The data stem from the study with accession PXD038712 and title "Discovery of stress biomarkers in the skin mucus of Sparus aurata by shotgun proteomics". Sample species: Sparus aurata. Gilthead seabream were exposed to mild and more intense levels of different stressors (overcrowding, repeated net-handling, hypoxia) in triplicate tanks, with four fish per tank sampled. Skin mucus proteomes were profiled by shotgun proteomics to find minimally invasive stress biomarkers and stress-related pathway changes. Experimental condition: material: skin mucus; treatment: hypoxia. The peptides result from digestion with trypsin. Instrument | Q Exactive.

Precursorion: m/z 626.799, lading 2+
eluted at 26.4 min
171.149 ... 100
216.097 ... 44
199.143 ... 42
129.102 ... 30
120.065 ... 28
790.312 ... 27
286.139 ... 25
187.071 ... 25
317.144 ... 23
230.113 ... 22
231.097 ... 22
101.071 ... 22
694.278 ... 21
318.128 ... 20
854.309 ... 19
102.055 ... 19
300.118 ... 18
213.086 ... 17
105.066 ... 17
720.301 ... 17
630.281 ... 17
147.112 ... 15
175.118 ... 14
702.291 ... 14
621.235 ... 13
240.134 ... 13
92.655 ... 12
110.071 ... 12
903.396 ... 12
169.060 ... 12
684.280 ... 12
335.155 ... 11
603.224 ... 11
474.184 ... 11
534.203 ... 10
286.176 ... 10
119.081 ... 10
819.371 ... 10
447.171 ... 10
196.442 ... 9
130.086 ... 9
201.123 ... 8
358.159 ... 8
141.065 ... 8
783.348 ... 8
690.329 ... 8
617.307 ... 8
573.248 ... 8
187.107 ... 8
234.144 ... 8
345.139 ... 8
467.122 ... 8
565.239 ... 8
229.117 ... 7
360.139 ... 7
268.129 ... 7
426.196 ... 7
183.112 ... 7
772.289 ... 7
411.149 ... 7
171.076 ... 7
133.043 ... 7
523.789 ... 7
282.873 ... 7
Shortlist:
1) VVSSSTEEVSQT - 0.99
Molecular formula: C50H85N13O24
Calculated monoisotopic mass: 1251.5830 Da
Cleavages seen: 6 of 11
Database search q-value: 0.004
Protein match: Keratin, type I cytoskeletal 13-like (LOC115575999, A0A671WEC4)
Taxon: Sparus aurata
Cleavage: one end was not made by the enzyme
Residues whose order the peaks leave open: S4-E7, S10-Q11
What each peak is: 101.07 is imm Q, 102.06 is y1-H2O, 120.07 is y1, 171.15 is a2, 199.14 is b2, 230.11 is y2-H2O, 231.10 is y2-NH3, 286.18 is b3, 317.14 is y3-H2O, 318.13 is y3-NH3, 335.16 is y3, 358.16 is EEV internal, 360.14 is TEE internal, 447.17 is STEE internal, 690.33 is b7, 819.37 is b8